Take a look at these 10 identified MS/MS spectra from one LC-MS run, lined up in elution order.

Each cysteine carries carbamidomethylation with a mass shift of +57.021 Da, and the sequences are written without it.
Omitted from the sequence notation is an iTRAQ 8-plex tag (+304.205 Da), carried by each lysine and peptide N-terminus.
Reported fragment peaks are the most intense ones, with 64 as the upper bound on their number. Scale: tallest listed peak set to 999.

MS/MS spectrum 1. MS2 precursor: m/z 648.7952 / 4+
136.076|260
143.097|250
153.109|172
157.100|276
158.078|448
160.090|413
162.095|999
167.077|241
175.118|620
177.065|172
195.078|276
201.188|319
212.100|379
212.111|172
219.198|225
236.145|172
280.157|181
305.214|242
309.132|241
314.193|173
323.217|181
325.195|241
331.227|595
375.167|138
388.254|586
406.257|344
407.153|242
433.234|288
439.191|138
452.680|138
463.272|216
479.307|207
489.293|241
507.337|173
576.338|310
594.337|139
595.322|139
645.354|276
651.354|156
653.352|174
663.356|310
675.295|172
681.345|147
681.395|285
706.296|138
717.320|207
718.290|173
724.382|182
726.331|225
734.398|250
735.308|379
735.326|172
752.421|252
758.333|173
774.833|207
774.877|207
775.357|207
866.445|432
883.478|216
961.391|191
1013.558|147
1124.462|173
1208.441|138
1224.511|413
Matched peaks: 175.12 (y1) | 866.45 (b6) | 406.26 (b1) | 576.34 (b3-H2O) | 663.36 (b4-H2O) | 136.08 (Imm-Y) | 752.42 (b5) | 734.40 (b5-H2O) | 407.15 (internal-YQD) | 489.29 (b2-H2O) | 479.31 (a2) | 717.32 (y5-H2O) | 961.39 (y7-NH3) | 758.33 (y11++) | 314.19 (y2-NH3) | 718.29 (y5-NH3) | 1124.46 (y8-NH3) | 735.33 (y5) | 594.34 (b3) | 375.17 (internal-NLM[Oxidation])
Candidate peptides: {"TTSSANNPNLM[Oxidation]YQDECDRR": "90%"}
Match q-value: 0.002; Source protein: RNA helicase (DDX17, A0ABI7YED6)

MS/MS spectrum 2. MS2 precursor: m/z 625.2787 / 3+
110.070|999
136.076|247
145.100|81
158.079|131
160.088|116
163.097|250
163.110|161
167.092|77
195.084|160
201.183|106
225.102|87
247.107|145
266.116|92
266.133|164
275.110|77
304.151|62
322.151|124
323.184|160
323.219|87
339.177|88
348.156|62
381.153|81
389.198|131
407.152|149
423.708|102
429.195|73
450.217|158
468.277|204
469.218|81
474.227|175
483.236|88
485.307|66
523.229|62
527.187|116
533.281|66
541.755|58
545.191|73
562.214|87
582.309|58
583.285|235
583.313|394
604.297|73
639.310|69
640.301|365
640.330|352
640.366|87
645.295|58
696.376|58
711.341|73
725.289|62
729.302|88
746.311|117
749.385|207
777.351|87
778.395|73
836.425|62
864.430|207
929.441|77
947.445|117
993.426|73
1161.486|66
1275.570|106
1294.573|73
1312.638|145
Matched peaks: 110.07 (Imm-H) | 583.31 (b2) | 640.33 (b3) | 136.08 (Imm-Y) | 864.43 (b5) | 468.28 (b1) | 474.23 (b6-H2O++) | 407.15 (y3-H2O) | 1312.64 (b9) | 389.20 (b4++) | 322.15 (internal-PSH) | 947.45 (b6-H2O) | 746.31 (y6) | 423.71 (b5-H2O++) | 729.30 (y6-NH3) | 483.24 (b6++) | 545.19 (y4-NH3) | 604.30 (b8-H2O++) | 348.16 (internal-YPS) | 836.43 (a5)
Candidate peptides: {"YDGHSTYPSHQYD": "99%"}
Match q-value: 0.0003; Source protein: NAD(P)-binding domain-containing protein (BLVRB, A0ABI8AMX9)

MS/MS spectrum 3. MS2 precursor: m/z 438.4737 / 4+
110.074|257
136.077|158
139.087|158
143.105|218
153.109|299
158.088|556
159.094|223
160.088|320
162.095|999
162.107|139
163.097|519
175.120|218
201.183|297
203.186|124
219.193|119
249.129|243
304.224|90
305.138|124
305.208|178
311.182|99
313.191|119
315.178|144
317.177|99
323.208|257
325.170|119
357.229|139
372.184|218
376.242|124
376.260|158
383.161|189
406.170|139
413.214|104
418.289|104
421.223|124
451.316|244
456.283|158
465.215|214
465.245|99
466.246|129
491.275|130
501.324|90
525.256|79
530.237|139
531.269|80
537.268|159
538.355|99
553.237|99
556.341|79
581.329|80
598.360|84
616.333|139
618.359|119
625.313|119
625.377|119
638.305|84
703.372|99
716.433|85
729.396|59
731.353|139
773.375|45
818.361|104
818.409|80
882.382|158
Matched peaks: 451.32 (y1) | 305.21 (intact tag) | 882.38 (b5) | 491.28 (b2) | 376.24 (b1) | 313.19 (y3++) | 625.38 (y3) | 538.36 (y2) | 638.31 (b3)
Candidate peptides: {"ADM[Oxidation]EDLMSSK": "90%"}
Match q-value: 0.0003; Source protein: Myosin heavy chain 10 (MYH10, A0ABI7Z1Y0)

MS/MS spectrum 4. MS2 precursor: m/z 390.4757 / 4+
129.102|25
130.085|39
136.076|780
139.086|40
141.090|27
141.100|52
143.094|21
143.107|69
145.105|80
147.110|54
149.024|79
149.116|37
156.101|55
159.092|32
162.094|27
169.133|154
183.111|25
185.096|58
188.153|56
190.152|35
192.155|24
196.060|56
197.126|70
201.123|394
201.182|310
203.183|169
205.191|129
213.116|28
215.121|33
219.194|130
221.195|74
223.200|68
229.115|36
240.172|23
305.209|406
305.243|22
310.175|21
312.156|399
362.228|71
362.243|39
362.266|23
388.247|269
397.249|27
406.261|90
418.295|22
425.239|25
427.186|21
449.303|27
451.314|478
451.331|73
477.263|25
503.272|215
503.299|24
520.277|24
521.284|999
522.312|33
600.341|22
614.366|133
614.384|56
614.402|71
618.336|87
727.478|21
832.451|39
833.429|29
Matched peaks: 521.28 (b2) | 136.08 (Imm-Y) | 451.31 (y1) | 312.16 (internal-DPV) | 503.27 (b2-H2O) | 406.26 (b1) | 618.34 (b3) | 614.38 (y2) | 832.45 (b5) | 425.24 (internal-PVDI) | 600.34 (b3-H2O) | 427.19 (internal-DPVD) | 727.48 (y3)
Candidate peptides: {"TDPVDIYK": "99%"}
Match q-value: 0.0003; Source protein: IQ motif containing GTPase activating protein 1 (IQGAP1, A0ABI7Y4J9)

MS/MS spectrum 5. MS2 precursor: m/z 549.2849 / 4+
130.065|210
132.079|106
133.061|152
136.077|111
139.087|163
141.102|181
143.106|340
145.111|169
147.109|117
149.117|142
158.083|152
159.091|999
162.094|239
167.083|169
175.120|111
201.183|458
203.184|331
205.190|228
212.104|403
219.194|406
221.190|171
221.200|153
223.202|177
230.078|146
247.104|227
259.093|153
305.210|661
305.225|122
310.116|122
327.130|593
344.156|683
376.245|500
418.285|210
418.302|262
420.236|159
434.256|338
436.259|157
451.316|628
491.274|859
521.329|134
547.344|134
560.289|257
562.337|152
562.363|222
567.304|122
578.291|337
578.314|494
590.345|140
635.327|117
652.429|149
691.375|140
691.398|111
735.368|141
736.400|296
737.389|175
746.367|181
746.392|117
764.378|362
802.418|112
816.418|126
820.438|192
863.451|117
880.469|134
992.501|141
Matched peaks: 159.09 (Imm-W) | 491.27 (b2) | 344.16 (y3) | 305.21 (intact tag) | 327.13 (y3-NH3) | 376.25 (b1) | 578.31 (b3) | 764.38 (b4) | 560.29 (b3-H2O) | 247.10 (y2) | 820.44 (internal-EKEE) | 746.37 (b4-H2O) | 133.06 (y1) | 230.08 (y2-NH3) | 992.50 (b6) | 863.45 (b5)
Candidate peptides: {"ADSWVEKEEPAPNN": "99%"}
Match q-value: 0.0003; Source protein: DBC1/CARP1 catalytically inactive NUDIX hydrolase domain-containing protein (CCAR2, A0ABI8A8M2)

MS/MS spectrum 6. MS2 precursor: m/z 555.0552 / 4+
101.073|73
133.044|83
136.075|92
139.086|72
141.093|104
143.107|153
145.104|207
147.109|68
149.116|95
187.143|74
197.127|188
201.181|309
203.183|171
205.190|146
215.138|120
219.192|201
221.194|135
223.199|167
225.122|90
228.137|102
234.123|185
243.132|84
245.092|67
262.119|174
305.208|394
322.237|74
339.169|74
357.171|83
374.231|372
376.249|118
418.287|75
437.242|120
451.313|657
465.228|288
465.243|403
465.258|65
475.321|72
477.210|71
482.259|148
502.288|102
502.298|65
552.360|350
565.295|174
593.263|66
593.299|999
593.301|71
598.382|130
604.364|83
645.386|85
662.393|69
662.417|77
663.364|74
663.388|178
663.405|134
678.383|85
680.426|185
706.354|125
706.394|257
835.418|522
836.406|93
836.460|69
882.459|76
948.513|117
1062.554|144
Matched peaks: 451.31 (y1) | 835.42 (b4) | 465.24 (b1) | 552.36 (y2) | 706.39 (b3) | 680.43 (y3) | 1062.55 (b6) | 663.41 (y3-NH3) | 437.24 (a1) | 948.51 (b5) | 678.38 (a3) | 133.04 (Imm-C(cam)) | 662.42 (y3-H2O) | 477.21 (internal-NFNT) | 593.30 (b2)
Candidate peptides: {"CQLEINFNTLQTK": "99%"}
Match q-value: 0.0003

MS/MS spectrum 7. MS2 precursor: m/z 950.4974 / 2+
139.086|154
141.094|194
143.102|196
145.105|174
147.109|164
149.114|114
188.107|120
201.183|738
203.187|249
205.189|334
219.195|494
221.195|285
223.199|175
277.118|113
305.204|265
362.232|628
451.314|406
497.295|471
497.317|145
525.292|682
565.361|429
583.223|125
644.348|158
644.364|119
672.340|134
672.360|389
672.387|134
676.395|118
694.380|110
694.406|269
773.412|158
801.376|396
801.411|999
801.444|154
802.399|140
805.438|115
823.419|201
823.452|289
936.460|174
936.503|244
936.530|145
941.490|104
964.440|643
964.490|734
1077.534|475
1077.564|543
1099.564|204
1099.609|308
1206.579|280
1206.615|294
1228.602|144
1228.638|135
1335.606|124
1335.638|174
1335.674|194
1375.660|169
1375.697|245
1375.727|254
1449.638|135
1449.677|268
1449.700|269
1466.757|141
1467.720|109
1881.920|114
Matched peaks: 801.41 (b4) | 964.49 (b5) | 525.29 (b2) | 362.23 (b1) | 1077.56 (b6) | 497.30 (a2) | 565.36 (y2) | 451.31 (y1) | 672.36 (b3) | 1099.61 (y6) | 1206.62 (b7) | 823.45 (y4) | 694.41 (y3) | 1449.68 (b9) | 1375.70 (y8) | 1335.64 (b8) | 773.41 (a4) | 936.53 (y5) | 1228.64 (y7) | 644.36 (a3) | 676.40 (y3-H2O) | 805.44 (y4-H2O) | 277.12 (internal-FE) | 941.49 (precursor-H2O++)
Candidate peptides: {"GYFEYIEENK": "99%"}
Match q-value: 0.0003; Source protein: Uncharacterized protein (HNRNPU, A0ABI7WM29)

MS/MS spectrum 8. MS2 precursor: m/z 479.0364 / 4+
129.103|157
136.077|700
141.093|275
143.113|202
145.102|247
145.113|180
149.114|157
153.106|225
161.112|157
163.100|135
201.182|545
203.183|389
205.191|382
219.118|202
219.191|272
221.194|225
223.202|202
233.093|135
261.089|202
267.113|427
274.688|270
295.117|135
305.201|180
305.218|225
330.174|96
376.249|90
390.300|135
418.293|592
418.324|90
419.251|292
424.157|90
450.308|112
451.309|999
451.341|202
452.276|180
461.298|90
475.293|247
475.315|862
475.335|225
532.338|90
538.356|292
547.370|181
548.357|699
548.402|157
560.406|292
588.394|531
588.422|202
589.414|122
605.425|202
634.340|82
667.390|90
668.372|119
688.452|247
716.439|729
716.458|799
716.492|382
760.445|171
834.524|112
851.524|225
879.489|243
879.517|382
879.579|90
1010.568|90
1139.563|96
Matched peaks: 451.31 (y1) | 475.32 (b2) | 716.46 (b4) | 136.08 (Imm-Y) | 548.36 (y2) | 418.29 (b1) | 588.39 (b3) | 879.52 (b5) | 560.41 (a3) | 274.69 (y2++) | 851.52 (a5) | 390.30 (a1) | 1010.57 (b6)
Candidate peptides: {"LGLQYMELIPK": "99%"}
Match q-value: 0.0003; Source protein: LIM and cysteine rich domains 1 (LMCD1, A0ABI7VXJ9)

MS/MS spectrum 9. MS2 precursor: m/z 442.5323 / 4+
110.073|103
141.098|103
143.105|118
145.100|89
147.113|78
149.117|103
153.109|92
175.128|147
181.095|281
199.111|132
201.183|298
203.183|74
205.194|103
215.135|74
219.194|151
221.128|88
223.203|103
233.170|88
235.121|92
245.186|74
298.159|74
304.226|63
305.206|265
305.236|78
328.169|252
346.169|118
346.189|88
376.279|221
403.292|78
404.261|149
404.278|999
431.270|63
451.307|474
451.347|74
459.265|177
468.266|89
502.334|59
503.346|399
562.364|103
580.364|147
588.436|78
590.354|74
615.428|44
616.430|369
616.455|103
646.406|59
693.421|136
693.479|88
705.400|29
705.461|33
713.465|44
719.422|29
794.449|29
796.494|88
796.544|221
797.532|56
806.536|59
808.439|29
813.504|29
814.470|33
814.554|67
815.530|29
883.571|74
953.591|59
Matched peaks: 404.28 (b1) | 503.35 (b2) | 616.43 (b3) | 588.44 (a3) | 953.59 (y5)
Candidate peptides: {"VVLPTFILEK": "99%"}
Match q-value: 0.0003

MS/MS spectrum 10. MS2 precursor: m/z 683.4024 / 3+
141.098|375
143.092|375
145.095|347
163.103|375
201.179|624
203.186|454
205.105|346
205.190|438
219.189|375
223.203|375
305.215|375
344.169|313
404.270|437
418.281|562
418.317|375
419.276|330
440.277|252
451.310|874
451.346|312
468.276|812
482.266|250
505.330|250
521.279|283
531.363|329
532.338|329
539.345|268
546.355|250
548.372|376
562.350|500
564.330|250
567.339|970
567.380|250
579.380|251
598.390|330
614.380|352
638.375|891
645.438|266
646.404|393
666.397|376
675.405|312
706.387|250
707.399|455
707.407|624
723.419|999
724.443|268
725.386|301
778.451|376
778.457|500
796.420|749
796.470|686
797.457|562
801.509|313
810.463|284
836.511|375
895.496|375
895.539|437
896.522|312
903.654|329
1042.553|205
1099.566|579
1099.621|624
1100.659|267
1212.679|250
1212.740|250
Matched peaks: 723.42 (y4) | 567.34 (b2) | 638.38 (b3) | 451.31 (y1) | 468.28 (b1) | 1099.62 (b8) | 562.35 (y2-NH3) | 707.40 (b4-H2O) | 666.40 (y3) | 778.45 (b5-H2O) | 836.51 (y5) | 895.50 (b6) | 539.35 (a2) | 440.28 (a1) | 579.38 (y2) | 706.39 (y4-NH3) | 1212.68 (b9)
Candidate peptides: {"YVASAVFGLIGSQK": "99%"}
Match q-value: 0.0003; Source protein: Small-subunit processome Utp12 domain-containing protein (WDR3, A0ABI7Z648)

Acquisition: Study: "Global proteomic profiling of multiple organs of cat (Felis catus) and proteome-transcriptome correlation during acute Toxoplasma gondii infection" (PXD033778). Source organism: Felis catus. The sample: time: 7 days post-infection. The digestion used trypsin. MS/MS acquired on TripleTOF 5600.